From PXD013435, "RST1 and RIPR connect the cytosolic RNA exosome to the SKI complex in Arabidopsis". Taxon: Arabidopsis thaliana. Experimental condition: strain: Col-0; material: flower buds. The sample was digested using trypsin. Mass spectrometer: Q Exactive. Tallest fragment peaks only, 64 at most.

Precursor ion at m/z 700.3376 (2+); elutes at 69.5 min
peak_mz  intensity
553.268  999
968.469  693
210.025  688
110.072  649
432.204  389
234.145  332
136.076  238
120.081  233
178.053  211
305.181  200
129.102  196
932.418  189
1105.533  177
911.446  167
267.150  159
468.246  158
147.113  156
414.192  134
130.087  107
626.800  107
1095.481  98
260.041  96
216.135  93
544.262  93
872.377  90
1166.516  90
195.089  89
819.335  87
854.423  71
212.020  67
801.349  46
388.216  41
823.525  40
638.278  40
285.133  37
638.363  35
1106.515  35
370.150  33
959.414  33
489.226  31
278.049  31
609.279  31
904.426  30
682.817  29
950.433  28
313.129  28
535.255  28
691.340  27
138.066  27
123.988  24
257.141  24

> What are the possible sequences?
1. FFHGGSEGLYASK - 99%

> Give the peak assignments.
110.07 → H immonium
120.08 → F immonium
129.10 → y1-H2O
130.09 → y1-NH3
136.08 → Y immonium
147.11 → y1
195.09 → internal HG
216.14 → y2-H2O
234.15 → y2
257.14 → internal FH-CO
267.15 → a2
285.13 → internal FH
305.18 → y3
414.19 → b3-H2O
432.20 → b3
468.25 → y4
489.23 → b4
544.26 → y11-H2O^2
553.27 → y11^2
626.80 → y12^2
691.34 → prec-H2O^2
819.34 → b8
854.42 → y8
904.43 → a9
911.45 → y9
932.42 → b9
968.47 → y10
1095.48 → b10
1105.53 → y11
1166.52 → b11